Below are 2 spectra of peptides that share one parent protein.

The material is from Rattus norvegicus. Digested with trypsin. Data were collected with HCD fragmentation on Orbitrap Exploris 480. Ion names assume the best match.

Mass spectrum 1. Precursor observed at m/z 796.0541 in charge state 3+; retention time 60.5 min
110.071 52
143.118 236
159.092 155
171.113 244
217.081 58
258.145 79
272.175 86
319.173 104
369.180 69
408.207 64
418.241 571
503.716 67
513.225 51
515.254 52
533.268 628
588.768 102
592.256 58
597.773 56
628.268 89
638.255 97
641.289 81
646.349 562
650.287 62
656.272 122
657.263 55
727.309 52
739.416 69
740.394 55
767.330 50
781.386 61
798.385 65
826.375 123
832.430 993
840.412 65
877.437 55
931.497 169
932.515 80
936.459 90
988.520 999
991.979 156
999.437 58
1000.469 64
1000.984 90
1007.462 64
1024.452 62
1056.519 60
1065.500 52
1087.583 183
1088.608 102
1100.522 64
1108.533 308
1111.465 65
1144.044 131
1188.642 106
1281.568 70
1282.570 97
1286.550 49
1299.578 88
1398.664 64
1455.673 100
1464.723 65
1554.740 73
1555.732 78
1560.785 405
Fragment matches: [(319.173, "y3 +GSR"), (418.241, "y4 +V"), (533.268, "y5 +D"), (646.349, "y6 +I"), (832.430, "y7 +W"), (931.497, "y8 +V"), (988.520, "y9 +G"), (1087.583, "y10 +V"), (1188.642, "y11 +T"), (1560.785, "y14 +PTC[Propionamide]"), (936.459, "y17^2 +SSH"), (1000.469, "y18^2 +Q"), (1108.533, "y20^2 +SE"), (1144.044, "y21^2 +A"), (171.113, "b2 +VA"), (258.145, "b3 +S"), (515.254, "b5 +EQ"), (826.375, "b8 +SSH"), (1024.452, "b10 +PT"), (1299.578, "b12 +C[Propionamide]T"), (650.287, "b12^2"), (1455.673, "b14 +VG"), (1554.740, "b15 +V"), (408.207, "y7-NH3^2"), (840.412, "y15-H2O^2"), (991.979, "y18-NH3^2"), (369.180, "b4-H2O"), (1007.462, "b10-NH3"), (1281.568, "b12-H2O"), (641.289, "b12-H2O^2"), (143.118, "a2"), (217.081, "int. SE"), (110.071, "imm H"), (159.092, "imm W"), (1282.570, "b12-H2O isotope"), (1555.732, "b15 isotope")]
Suggested sequence: VASEQSSHPTC[Propionamide]TVGVWIDVGSR
Reliability: probable, 85%

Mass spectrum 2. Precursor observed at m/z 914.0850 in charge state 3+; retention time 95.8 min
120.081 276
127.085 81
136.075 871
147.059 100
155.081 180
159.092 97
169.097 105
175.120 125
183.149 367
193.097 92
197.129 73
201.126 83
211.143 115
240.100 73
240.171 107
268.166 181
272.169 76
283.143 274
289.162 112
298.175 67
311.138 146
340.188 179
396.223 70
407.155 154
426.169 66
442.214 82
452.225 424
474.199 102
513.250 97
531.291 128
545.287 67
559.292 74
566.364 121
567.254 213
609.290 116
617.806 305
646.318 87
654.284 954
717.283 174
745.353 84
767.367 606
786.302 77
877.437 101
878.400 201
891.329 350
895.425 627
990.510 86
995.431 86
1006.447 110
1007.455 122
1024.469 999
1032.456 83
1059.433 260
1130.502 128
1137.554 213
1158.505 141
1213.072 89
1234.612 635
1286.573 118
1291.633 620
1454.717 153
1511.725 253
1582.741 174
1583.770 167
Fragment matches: [(175.120, "y1 +R"), (289.162, "y2 +N"), (452.225, "y3 +Y"), (567.254, "y4 +D"), (654.284, "y5 +S"), (767.367, "y6 +L"), (895.425, "y7 +Q"), (1024.469, "y8 +E"), (1137.554, "y9 +I"), (1234.612, "y10 +P"), (617.806, "y10^2"), (1291.633, "y11 +G"), (646.318, "y11^2"), (1454.717, "y12 +Y"), (1511.725, "y13 +G"), (1582.741, "y14 +A"), (311.138, "b2 +YF"), (474.199, "b3 +Y"), (717.283, "b5 +DQ"), (891.329, "b6 +C[Propionamide]"), (1059.433, "b8 +PA"), (1158.505, "b9 +V"), (1286.573, "b11 +AG"), (878.400, "y7-NH3"), (1006.447, "y8-H2O"), (1007.455, "y8-NH3"), (609.290, "y10-NH3^2"), (283.143, "a2"), (1130.502, "a9"), (127.085, "int. GP-CO"), (155.081, "int. GP"), (169.097, "int. PA"), (183.149, "int. PI-CO"), (211.143, "int. PI"), (268.166, "int. PAV"), (340.188, "int. PIE"), (396.223, "int. PAVAG"), (407.155, "int. YDQ"), (426.169, "int. FYD"), (442.214, "int. C[Propionamide]PAV"), (559.292, "int. PAVAGY"), (120.081, "imm F"), (136.075, "imm Y")]
Suggested sequence: YFYDQC[Propionamide]PAVAGYGPIEQLSDYNR
Reliability: probable, 90%

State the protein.
Cytochrome b-c1 complex subunit 1, mitochondrial (Uqcrc1, Q68FY0).

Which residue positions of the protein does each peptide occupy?
VASEQSSHPTCTVGVWIDVGSR (59-80), YFYDQCPAVAGYGPIEQLSDYNR (448-470).

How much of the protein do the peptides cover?
A total of 45 of 480 residues (9%).